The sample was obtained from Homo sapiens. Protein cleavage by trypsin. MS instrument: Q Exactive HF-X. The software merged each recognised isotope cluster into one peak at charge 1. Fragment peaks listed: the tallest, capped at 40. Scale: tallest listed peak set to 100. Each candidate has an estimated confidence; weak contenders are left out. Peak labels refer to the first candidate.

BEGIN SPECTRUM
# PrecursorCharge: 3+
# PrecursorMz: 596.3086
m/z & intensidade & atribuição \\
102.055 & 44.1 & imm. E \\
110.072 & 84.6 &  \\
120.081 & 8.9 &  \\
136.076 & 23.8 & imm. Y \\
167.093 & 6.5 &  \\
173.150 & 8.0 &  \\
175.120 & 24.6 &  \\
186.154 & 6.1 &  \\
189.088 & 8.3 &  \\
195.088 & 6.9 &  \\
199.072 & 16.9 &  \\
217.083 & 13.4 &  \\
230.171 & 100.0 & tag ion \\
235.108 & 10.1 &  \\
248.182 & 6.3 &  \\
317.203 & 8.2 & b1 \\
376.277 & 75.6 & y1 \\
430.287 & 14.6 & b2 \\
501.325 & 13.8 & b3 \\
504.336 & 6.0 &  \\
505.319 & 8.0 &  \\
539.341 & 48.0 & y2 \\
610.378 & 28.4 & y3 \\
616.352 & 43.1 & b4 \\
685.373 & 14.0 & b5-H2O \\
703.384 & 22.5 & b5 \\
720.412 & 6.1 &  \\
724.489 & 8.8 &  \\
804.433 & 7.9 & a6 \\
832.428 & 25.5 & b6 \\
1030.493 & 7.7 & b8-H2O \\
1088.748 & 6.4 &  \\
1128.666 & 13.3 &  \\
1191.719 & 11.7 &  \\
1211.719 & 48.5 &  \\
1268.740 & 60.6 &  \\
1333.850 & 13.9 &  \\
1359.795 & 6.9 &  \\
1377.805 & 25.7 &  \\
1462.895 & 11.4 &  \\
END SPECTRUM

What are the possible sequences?
(tmt)-SIADSEESEAYK(tmt) (0.99)

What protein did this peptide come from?
Replication termination factor 2 (RTF2, Q9BY42), residues 268 to 279.

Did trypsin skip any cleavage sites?
None were missed.